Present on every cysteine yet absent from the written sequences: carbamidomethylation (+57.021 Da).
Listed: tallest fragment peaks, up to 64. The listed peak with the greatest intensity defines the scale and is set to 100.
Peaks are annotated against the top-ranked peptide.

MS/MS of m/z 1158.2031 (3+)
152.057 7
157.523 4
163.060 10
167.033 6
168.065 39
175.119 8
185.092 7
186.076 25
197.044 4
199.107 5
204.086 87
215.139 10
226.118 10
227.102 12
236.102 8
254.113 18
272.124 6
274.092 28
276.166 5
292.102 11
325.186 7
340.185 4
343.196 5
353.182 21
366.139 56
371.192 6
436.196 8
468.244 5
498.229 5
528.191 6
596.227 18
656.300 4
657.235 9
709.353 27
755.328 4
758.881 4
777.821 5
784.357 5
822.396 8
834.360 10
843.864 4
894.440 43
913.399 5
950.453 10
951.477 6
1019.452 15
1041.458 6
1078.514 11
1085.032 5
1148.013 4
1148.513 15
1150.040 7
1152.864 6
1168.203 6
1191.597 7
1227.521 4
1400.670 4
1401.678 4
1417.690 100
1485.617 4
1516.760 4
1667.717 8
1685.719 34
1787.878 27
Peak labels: 175.119 (y1+) | 276.166 (y2+) | 436.196 (y3+) | 596.227 (y4+) | 822.396 (y6+) | 950.453 (y7+) | 1078.514 (y8+) | 1191.597 (y9+) | 1417.690 (y11+) | 709.353 (y11++) | 1516.760 (y12+) | 758.881 (y12++) | 1787.878 (y15+) | 894.440 (y15++) | 656.300 (b7+) | 784.357 (b8+) | 913.399 (b9+) | 1041.458 (b10+) | 1227.521 (b12+) | 1485.617 (b14+) | 1685.719 (b16+) | 1400.670 (y11-NH3+) | 1667.717 (b16-H2O+) | 185.092 (int. PS) | 199.107 (int. PE-CO) | 226.118 (int. PQ) | 227.102 (int. PE) | 254.113 (int. PSS-H2O) | 272.124 (int. PSS) | 340.185 (int. PEL) | 353.182 (int. ELQ-H2O) | 371.192 (int. ELQ) | 468.244 (int. PELQ) | 498.229 (int. PQGSQ) | 1401.678 (y11-NH3+ iso1)
Candidate sequences:
1. SAPQGSQQEQGEEESLPSSVPELQQLLCCTR | 0.99
PTMs: only the fixed ones | Molecular formula: C141H230N42O56S2 | Intensity explained: 53% | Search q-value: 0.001 | Peptide ends: one end was not made by the enzyme | Order not shown by the fragments: S1-Q7, G11-E12, S15-L16, P17-S19, P21-E22

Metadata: The proteins underwent trypsin digestion. Fragmentation type: HCD.